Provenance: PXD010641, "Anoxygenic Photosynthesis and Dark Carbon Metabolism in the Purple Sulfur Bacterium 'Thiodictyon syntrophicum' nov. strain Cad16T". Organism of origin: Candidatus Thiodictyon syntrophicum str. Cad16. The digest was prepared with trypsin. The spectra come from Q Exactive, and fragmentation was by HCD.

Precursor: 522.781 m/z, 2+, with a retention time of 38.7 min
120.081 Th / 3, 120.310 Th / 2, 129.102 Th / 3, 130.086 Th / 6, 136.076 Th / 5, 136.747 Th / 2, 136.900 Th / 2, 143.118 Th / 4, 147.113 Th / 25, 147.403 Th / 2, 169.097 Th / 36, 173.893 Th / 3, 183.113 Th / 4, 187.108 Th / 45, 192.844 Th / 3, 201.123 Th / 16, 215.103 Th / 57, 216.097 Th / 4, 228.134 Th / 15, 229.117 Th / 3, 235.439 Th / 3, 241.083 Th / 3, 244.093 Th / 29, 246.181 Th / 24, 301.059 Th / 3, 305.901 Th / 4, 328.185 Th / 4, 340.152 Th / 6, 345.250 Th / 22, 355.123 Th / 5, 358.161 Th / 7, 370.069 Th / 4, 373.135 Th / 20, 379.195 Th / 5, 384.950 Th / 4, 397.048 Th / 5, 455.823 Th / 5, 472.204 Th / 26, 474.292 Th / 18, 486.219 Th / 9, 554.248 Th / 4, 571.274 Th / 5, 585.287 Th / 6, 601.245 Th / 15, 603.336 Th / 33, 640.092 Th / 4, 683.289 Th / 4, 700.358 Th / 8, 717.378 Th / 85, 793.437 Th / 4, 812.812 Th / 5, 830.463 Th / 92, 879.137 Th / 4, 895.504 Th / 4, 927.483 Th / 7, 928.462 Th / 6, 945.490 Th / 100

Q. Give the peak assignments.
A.
147.11: y1
246.18: y2
345.25: y3
474.29: y4
603.34: y5
717.38: y6
830.46: y7
945.49: y8
215.10: b2
328.19: b3
571.27: b5
129.10: y1-H2O
130.09: y1-NH3
700.36: y6-NH3
927.48: y8-H2O
928.46: y8-NH3
554.25: b5-NH3
683.29: b6-NH3
187.11: a2
201.12: int. DL-CO
216.10: int. NE-CO
228.13: int. LN
229.12: int. DL
244.09: int. NE
340.15: int. EEV-H2O
355.12: int. NEE-H2O
358.16: int. EEV
373.14: int. NEE
472.20: int. DLNE
486.22: int. LNEE

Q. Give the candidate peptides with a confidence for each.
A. VDLNEEVVK
Reliability: near certain

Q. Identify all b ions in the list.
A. b2, b3 and b5.

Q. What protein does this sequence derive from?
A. peptidylprolyl isomerase (THSYN_19480, A0A2K8UCW5), residues 283 to 291.

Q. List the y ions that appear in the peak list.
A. y1, y2, y3, y4, y5, y6, y7 and y8.

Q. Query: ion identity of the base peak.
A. Ion: y8. m/z: 945.490. Corresponds to the last 8 residues (DLNEEVVK), charge 1+.